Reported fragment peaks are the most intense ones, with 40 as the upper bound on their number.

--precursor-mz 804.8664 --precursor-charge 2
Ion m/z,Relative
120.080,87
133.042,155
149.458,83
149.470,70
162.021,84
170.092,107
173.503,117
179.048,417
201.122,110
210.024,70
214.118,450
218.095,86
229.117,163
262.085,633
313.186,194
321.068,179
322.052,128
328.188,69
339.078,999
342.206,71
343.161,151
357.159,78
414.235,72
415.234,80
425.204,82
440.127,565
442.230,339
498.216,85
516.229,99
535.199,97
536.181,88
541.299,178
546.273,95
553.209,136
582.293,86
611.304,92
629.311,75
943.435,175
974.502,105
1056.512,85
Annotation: 179.048 = y1 +C(cam), 339.078 = y2 +C(cam), 440.127 = y3 +T, 553.209 = y4 +L, 214.118 = b2 +VN, 313.186 = b3 +V, 442.230 = b4 +E, 541.299 = b5 +V, 943.435 = b9, 1056.512 = b10 +L, 321.068 = y2-H2O, 535.199 = y4-H2O, 425.204 = b4-NH3, 611.304 = b6-NH3, 414.235 = a4, 201.122 = int. VE-CO, 229.117 = int. VE, 262.085 = int. TC(cam), 328.188 = int. VEV, 343.161 = int. NVE, 133.042 = imm C(cam)
Ranking: {"VNVEVSAEDLLTC(cam)C(cam)": "99%"}
Modifications: carbamidomethylation on C13 and carbamidomethylation on C14
Chemical formula: C65H109N17O26S2
Calculated monoisotopic mass: 1607.7171 Da
Error: +0.7 ppm
Bonds covered: 9 of 13
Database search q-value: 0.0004
Precursor neutral mass: 1607.718 Da

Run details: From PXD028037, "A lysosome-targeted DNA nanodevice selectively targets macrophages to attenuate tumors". The biological source of the sample is Mus musculus. Peptides were produced with trypsin as the protease. The measurements used Orbitrap Fusion Lumos as the mass spectrometer and HCD for fragmentation.